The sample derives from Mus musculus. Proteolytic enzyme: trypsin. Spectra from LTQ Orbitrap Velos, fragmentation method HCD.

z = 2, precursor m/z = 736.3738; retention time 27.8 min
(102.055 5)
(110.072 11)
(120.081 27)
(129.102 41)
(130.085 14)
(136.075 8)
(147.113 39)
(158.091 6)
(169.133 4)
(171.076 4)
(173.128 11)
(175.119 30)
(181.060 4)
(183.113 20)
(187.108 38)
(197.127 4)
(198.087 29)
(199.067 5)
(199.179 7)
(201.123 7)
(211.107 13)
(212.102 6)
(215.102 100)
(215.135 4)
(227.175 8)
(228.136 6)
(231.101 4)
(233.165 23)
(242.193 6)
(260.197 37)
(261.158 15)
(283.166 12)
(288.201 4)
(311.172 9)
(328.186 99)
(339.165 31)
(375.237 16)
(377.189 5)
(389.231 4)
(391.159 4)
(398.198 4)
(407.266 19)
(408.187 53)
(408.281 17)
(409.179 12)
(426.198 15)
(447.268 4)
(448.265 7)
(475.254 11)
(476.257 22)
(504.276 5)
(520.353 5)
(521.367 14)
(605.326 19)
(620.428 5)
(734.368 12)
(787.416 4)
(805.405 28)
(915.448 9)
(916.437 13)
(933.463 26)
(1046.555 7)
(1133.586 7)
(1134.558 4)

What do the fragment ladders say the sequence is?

Charge 2+ and m/z 736.3738 put the neutral mass of the precursor at 1470.733 Da.

y-ion series, C-terminus onward, starting at 19.018 (water plus a proton):
y1 175.119: +156.101 = R
y2 288.201: +113.082 = L/I
y3 375.237: +87.036 = S
y4 504.276: +129.039 = E
y5 605.326: +101.050 = T
y6 734.368: +129.042 = E
y7 805.405: +71.037 = A
y8 933.463: +128.058 = Q
y9 1046.555: +113.092 = L/I
y10 1133.586: +87.031 = S
Interval from the last y ion to the full peptide (MH+): 338.15 = unidentified residues

Start at 1.007 (a proton) and follow the b series from the N-terminus:
b ion 211.107: +210.100 = unidentified residues
b ion 339.165: +128.058 = Q
b ion 426.198: +87.033 = S

Result: <gap 210.100>QSLQAETESLR, incomplete where a mass is shown. Leu and Ile weigh the same, so both are written L.

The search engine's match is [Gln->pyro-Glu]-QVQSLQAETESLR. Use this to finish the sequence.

Gap 210.100 -> [Gln->pyro-Glu]-QV (210.100)
Whole peptide: calculated 1470.731 Da, measured 1470.733.

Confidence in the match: 99%
Assignments: 102.055: Imm-E | 158.091: y_1-NH3 | 175.119: y_1 | 183.113: a_2 | 211.107: b_2 | 288.201: y_2 | 311.172: a_3 | 339.165: b_3 | 375.237: y_3 | 408.187: b_4-H2O | 426.198: b_4 | 504.276: y_4 | 605.326: y_5 | 734.368: y_6 | 805.405: y_7 | 915.448: y_8-H2O | 916.437: y_8-NH3 | 933.463: y_8 | 1046.555: y_9 | 1133.586: y_10